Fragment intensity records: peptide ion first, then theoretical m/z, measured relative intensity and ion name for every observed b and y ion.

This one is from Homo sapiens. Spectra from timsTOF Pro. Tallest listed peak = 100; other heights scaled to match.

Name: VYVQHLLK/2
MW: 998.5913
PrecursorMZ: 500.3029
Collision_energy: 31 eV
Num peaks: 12
260.197 26 y2
263.139 36 b2
362.207 25 b3
373.281 10 y3
490.266 20 b4
510.340 85 y4
627.325 23 b5
638.398 83 y5
737.467 100 y6
740.409 22 b6
853.493 12 b7
900.530 45 y7

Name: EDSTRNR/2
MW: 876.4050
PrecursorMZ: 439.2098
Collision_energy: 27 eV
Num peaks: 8
245.077 42 b2
289.162 42 y2
332.109 54 b3
445.263 24 y3
546.311 29 y4
633.343 67 y5
703.301 51 b6
748.370 100 y6

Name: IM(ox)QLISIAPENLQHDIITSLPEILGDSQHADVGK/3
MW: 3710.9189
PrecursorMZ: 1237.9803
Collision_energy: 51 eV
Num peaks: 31
261.127 44 b2
389.185 39 b3
502.269 81 b4
563.778 34 y11++
615.353 100 b5
626.326 22 y6
702.385 26 b6
733.368 36 y14++
754.384 58 y7
789.910 40 y15++
815.470 15 b7
841.416 30 y8
886.507 38 b8
916.982 32 b16++
1013.465 37 y10
1024.048 51 b18++
1067.564 27 b19++
1123.077 14 y21++
1124.106 21 b20++
1126.549 29 y11
1239.633 35 y12
1243.648 30 y23++
1350.238 33 b24++
1413.717 22 y26++
1449.236 20 y27++
1465.728 28 y14
1505.778 16 y28++
1549.294 41 y29++
1605.836 16 y30++
1647.856 34 b30++
1662.378 28 y31++

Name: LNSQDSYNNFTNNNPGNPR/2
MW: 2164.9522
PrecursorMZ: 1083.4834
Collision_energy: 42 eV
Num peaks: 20
228.134 41 b2
272.172 100 y2
315.166 47 b3
386.215 67 y3
443.225 34 b4
443.236 23 y4
540.289 62 y5
558.252 45 b5
654.332 25 y6
768.375 29 y7
808.347 33 b7
882.418 18 y8
922.390 14 b8
983.465 25 y9
1036.433 9 b9
1183.501 6 b10
1398.592 23 b12
1521.683 7 y13
1608.715 45 y14
1626.678 20 b14

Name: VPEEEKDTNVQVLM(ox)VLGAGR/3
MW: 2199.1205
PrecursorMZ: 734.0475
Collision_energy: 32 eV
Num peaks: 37
303.178 25 y3
326.171 39 b3
360.197 41 y7++
360.199 23 y4
416.739 85 y8++
455.214 18 b4
466.273 39 y9++
473.283 61 y5
521.738 28 b9++
530.303 24 y10++
571.272 40 b10++
572.352 40 y6
579.837 17 y11++
584.256 18 b5
635.302 35 b11++
684.836 35 b12++
712.351 18 b6
719.387 56 y7
741.378 31 b13++
814.895 42 b14++
827.378 20 b7
832.471 100 y8
864.430 30 b15++
873.464 37 y16++
920.972 23 b16++
928.426 32 b8
931.539 27 y9
937.986 39 y17++
949.482 18 b17++
985.001 15 b18++
1002.507 32 y18++
1042.469 23 b9
1051.033 38 y19++
1059.598 16 y10
1141.537 10 b10
1269.596 13 b11
1368.664 11 b12

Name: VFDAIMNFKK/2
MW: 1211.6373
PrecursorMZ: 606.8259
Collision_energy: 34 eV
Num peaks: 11
247.144 69 b2
275.208 62 y2
362.171 97 b3
422.276 51 y3
433.208 8 b4
536.319 100 y4
667.360 41 y5
780.444 90 y6
851.481 66 y7
966.508 88 y8
1113.576 26 y9

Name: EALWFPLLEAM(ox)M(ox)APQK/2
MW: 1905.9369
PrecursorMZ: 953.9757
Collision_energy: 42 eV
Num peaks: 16
314.171 69 b3
372.224 42 y3
500.250 55 b4
647.319 100 b5
737.332 45 y6
744.372 41 b6
808.369 61 y7
857.456 12 b7
937.412 25 y8
970.540 10 b8
1050.496 43 y9
1099.582 40 b9
1163.580 31 y10
1170.619 10 b10
1260.633 12 y11
1407.701 12 y12

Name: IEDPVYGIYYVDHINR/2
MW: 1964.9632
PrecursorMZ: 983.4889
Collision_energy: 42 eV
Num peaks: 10
289.162 100 y2
358.161 90 b3
539.305 42 y4
654.332 14 y5
717.345 85 b6
753.400 51 y6
774.367 99 b7
1050.514 76 b9
1079.527 38 y8
1249.632 37 y10

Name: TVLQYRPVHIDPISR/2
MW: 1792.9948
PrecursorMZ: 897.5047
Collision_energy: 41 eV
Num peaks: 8
262.151 26 y2
442.266 22 b4
472.288 100 y4
587.315 25 y5
761.430 28 b6
936.526 16 y8
1033.579 30 y9
1322.722 5 b11

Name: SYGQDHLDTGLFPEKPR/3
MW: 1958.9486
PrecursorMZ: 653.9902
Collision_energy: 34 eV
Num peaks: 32
272.172 11 y2
313.685 26 y5++
387.219 10 y6++
400.267 12 y3
401.180 2 b7++
458.693 1 b8++
472.272 8 y8++
509.217 9 b9++
522.795 4 y9++
529.309 12 y4
537.728 7 b10++
551.210 2 b5
626.362 100 y5
636.851 6 y11++
688.269 7 b6
705.380 9 y12++
762.894 6 y13++
773.430 13 y6
801.353 1 b7
826.923 3 y14++
855.434 17 y15++
886.515 6 y7
916.380 4 b8
936.966 11 y16++
943.536 6 y8
1017.427 3 b9
1044.584 5 y9
1074.449 10 b10
1159.611 3 y10
1187.533 3 b11
1272.695 1 y11
1334.601 2 b12

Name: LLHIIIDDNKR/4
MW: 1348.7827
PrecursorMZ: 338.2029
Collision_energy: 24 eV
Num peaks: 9
209.132 100 y3++
303.214 81 y2
364.234 94 b3
417.257 69 y3
477.318 50 b4
532.284 55 y4
647.311 94 y5
760.395 43 y6
873.479 55 y7

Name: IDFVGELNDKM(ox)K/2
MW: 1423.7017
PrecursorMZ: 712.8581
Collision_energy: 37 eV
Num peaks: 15
229.118 81 b2
376.187 100 b3
422.243 70 y3
475.255 60 b4
537.270 40 y4
651.313 54 y5
661.319 39 b6
764.397 99 y6
888.446 26 b8
893.440 55 y7
950.461 73 y8
1003.473 47 b9
1049.530 73 y9
1196.598 61 y10
1311.625 68 y11

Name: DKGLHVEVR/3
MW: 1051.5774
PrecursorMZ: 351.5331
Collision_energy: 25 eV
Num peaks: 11
274.187 43 y2
301.151 48 b3
320.182 100 y5++
376.724 27 y6++
403.230 32 y3
405.235 16 y7++
502.298 52 y4
551.294 12 b5
639.357 28 y5
752.441 45 y6
809.463 11 y7